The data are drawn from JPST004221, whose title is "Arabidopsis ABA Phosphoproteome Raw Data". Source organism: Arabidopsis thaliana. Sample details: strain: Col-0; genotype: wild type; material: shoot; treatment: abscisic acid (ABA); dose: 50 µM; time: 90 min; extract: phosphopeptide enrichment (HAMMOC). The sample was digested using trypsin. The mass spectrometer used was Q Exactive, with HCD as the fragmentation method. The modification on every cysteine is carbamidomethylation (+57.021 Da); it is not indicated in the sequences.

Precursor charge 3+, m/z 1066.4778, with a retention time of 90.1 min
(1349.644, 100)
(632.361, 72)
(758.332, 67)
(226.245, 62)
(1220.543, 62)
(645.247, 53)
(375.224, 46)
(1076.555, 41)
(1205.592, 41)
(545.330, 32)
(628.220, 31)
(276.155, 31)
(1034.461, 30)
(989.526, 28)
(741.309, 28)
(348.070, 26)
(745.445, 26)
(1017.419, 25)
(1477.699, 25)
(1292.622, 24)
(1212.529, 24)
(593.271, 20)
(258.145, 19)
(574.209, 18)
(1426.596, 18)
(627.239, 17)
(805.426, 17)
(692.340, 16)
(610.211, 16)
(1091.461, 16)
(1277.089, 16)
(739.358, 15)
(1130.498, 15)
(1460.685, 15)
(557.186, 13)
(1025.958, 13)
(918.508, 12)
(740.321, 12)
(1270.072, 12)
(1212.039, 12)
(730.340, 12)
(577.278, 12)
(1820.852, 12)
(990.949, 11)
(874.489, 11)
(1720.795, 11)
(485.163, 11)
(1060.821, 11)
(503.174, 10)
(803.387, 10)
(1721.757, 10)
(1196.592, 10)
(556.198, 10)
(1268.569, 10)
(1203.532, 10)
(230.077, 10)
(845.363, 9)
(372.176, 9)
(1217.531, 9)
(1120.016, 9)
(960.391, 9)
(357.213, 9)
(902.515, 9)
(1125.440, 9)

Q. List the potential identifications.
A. DNGSEAAISDGLSCTNQQGSESDEISGLVEK
Probability: 99%

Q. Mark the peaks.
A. 276.155: y2 +EK; 375.224: y3 +V; 545.330: y5 +GL; 632.361: y6 +S; 745.445: y7 +I; 874.489: y8 +E; 1076.555: y10 +SD; 1205.592: y11 +E; 1292.622: y12 +S; 1349.644: y13 +G; 1477.699: y14 +Q; 739.358: y14²⁺; 803.387: y15²⁺ +Q; 1820.852: y17 +TN; 990.949: y18²⁺ +C; 1034.461: y19²⁺ +S; 1220.543: y23²⁺; 1277.089: y24²⁺ +I; 230.077: b2 +DN; 503.174: b5 +GSE; 574.209: b6 +A; 645.247: b7 +A; 758.332: b8 +I; 845.363: b9 +S; 960.391: b10 +D; 1017.419: b11 +G; 1130.498: b12 +L; 1217.531: b13 +S; 258.145: y2-H2O; 357.213: y3-H2O; 1460.685: y14-NH3; 1025.958: y19-NH3²⁺; 1212.039: y23-NH3²⁺; 1268.569: y24-NH3²⁺; 485.163: b5-H2O; 556.198: b6-H2O; 557.186: b6-NH3; 627.239: b7-H2O; 628.220: b7-NH3; 740.321: b8-H2O; 741.309: b8-NH3; 730.340: a8

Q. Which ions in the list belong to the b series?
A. b2, b5, b6, b7, b8, b9, b10, b11, b12 and b13.

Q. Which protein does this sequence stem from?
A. F9H16.4 protein (F9H16.4, Q9SYP0), residues 454 to 484; it is shared, with other genes numbering 2.

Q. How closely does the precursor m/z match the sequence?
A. The m/z should be 1066.4723 in theory, so the error is +5.2 ppm.

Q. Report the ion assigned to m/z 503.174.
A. The signal at m/z 503.174 corresponds to b5, namely the first 5 residues (DNGSE), charge 1+.